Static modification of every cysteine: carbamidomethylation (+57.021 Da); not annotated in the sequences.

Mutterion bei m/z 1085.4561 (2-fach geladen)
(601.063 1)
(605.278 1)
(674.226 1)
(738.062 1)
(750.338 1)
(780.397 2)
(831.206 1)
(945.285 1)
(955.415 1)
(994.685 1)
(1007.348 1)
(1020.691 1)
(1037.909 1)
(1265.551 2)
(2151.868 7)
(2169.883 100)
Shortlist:
1. M(ox)NAENNNTGEGQDPSVFSDK - 60%
Fragment matches: y12 at 1265.551

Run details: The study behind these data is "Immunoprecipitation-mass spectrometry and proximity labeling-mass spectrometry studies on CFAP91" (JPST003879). Taxon: Mus musculus. Sample details: method: nanoLC-MS/MS, timsTOF Pro. Enzymatic digestion was performed using trypsin.